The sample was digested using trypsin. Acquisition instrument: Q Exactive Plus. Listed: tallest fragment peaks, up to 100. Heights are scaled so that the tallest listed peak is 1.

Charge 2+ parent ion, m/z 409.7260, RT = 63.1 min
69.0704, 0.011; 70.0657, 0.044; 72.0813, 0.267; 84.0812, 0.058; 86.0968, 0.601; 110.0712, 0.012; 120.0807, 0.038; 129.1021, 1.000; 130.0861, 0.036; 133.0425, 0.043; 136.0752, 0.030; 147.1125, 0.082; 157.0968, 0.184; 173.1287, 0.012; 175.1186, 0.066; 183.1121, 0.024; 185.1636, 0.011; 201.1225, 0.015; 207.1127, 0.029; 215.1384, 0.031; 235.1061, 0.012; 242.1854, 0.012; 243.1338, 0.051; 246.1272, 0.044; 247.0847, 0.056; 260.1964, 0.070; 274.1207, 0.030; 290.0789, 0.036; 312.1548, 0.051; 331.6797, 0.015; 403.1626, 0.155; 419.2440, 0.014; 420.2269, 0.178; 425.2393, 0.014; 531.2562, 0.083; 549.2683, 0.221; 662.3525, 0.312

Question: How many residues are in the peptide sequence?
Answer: 7 residues long.

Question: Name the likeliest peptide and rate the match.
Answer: GVIEC(cam)LK
Certainty: very high

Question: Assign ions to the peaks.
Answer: a2 (129.1021); L/I immonium (86.0968); y5 (662.3525); V immonium (72.0813); y4 (549.2683); b2 (157.0968); y3 (420.2269); internal IEC(cam) (403.1626); y4-H2O (531.2562); y1 (147.1125); y2 (260.1964); K-NH3 immonium (84.0812); internal IE (243.1338); internal C(cam)L-CO (246.1272); C(cam) immonium (133.0425); y1-NH3 (130.0861); internal EC(cam) (290.0789); internal IE-CO (215.1384); internal C(cam)L (274.1207); y5²⁺ (331.6797); a3 (242.1854)

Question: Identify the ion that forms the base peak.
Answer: The m/z 129.1021 peak is a2, meaning the first 2 residues (GV), charge 1+, minus CO.

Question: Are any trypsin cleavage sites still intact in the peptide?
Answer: Missed cleavages: none.

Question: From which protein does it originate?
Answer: Isocitrate dehydrogenase [NAD] subunit, mitochondrial (Idh3b, Q91VA7), residues 180 to 186.

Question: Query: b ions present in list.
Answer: b2.